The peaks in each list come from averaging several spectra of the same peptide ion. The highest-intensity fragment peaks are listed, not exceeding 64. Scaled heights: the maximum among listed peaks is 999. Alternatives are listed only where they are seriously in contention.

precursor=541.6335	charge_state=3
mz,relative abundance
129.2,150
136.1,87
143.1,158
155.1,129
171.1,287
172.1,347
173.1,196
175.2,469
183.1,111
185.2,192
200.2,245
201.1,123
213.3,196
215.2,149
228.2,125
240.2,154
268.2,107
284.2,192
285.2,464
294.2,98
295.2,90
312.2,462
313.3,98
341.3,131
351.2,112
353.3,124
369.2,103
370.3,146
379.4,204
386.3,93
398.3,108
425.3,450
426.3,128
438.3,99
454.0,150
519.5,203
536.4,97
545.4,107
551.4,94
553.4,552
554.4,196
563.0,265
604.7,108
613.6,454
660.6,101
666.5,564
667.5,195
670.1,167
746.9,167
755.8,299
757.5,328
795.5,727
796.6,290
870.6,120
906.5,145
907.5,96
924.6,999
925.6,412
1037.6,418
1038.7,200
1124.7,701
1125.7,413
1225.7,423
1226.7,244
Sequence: IGNLTSLEELQLHR, probability 99%
Formula: C70H119N21O23
Share of listed intensity explained: 70%
Backbone bonds with an ion: 13 of 13
Order taken from the database: none
Explained peaks: 143.1 a_2, 171.1 b_2, 175.2 y_1, 213.3 y_3++, 268.2 b_3-NH3, 285.2 b_3, 294.2 y_2-H2O, 312.2 y_2, 398.3 b_4, 425.3 y_3, 426.3 y_3 M+1, 519.5 y_8++, 553.4 y_4, 554.4 y_4 M+1, 563.0 y_9++, 613.6 y_10++, 666.5 y_5, 667.5 y_5 M+1, 670.1 y_11++, 755.8 y_13++, 795.5 y_6, 796.6 y_6 M+1, 906.5 y_7-H2O, 907.5 y_7-H2O M+1, 924.6 y_7, 925.6 y_7 M+1, 1037.6 y_8, 1038.7 y_8 M+1, 1124.7 y_9, 1125.7 y_9 M+1, 1225.7 y_10, 1226.7 y_10 M+1

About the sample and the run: The sample was sourced from Zea mays. Fragmentation = HCD. The fragment scans are low resolution (about ±0.5 m/z).